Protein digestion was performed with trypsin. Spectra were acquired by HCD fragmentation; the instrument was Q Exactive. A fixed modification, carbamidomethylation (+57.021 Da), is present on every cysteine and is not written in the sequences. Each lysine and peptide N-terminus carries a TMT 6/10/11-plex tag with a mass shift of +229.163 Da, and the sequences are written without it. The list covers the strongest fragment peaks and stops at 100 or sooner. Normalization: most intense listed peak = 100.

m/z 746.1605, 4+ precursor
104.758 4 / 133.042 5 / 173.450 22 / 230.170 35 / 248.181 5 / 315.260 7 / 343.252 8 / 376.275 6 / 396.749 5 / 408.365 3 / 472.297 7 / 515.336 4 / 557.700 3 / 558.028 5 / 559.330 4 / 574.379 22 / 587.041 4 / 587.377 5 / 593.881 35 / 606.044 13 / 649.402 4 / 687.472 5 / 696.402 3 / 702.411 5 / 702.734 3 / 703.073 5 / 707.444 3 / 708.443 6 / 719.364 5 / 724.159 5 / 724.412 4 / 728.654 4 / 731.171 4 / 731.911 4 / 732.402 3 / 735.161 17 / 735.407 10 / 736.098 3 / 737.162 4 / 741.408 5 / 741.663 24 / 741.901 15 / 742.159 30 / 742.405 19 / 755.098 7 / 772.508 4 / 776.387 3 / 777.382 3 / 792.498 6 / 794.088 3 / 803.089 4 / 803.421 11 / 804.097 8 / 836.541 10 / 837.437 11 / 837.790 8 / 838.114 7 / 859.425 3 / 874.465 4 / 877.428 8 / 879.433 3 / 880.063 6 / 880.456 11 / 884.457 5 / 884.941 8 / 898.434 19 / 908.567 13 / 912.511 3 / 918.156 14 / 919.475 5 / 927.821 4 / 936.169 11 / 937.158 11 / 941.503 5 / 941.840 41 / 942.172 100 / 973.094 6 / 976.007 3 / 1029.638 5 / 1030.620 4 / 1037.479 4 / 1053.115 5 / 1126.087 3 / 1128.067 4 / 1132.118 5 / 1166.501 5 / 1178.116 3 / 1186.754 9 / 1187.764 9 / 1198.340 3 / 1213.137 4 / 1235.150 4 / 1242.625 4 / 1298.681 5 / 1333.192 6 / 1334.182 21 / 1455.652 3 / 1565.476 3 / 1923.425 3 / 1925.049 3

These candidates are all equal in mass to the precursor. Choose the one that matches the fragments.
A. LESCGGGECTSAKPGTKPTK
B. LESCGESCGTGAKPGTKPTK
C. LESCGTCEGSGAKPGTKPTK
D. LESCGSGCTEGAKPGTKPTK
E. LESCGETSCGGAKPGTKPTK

C fits best. Ion types: b and y; matched: 18 for A, 20 for B, 30 for C, 20 for D and 20 for E.

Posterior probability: 0.99
Fragment annotation:
133.042 imm. C(cam)
230.170 cleaved tag
315.260 a1
343.252 b1
376.275 y1
472.297 b2
515.336 y8^3
558.028 y10^3
559.330 b3
574.379 y3
587.041 y11^3
587.377 y11^3 M+1
593.881 y7^2
606.044 y12^3
702.411 y14^3
719.364 b4
736.098 y15^3
741.663 precursor-H2O^4
741.901 precursor-NH3^4
755.098 y16^3
772.508 y8^2
776.387 b5
803.421 b17^3
836.541 y10^2
837.437 y18^3
859.425 b6-H2O
877.428 b6
880.063 y11^2
880.456 y19^3
898.434 b13^2
908.567 y12^2
973.094 y13^2
1037.479 b7
1053.115 y14^2
1132.118 y16^2
1166.501 b8
1186.754 y7
1187.764 y7 M+1